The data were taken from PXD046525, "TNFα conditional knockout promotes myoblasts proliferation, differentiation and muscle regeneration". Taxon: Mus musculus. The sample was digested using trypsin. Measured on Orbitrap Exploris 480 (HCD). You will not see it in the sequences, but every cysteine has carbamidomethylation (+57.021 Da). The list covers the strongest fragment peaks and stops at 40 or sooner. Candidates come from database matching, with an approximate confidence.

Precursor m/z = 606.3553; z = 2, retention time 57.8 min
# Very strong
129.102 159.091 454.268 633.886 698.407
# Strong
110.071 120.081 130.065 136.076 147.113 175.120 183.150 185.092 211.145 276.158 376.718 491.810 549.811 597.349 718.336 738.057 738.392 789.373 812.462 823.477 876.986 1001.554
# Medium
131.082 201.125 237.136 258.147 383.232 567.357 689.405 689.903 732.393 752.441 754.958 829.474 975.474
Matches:
  LPTAADLLQ[+0.9840]IR (confidence 90%)
PTMs: deamidation on Q9
Formula: C54H94N14O17
Calculated monoisotopic mass: 1210.6921 Da
Share of listed intensity explained: 25%
Bonds covered: 5 of 10
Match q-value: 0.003
Species: Mus musculus
Observed mass: 1210.696 Da
Fragment ions:
  175.120 y1 +R
  829.474 y7
  1001.554 y9 +TA
  549.811 y10++ +P
  211.145 b2 +LP
  383.232 b4 +TA
  454.268 b5 +A
  812.462 y7-NH3
  183.150 a2
  597.349 precursor-H2O++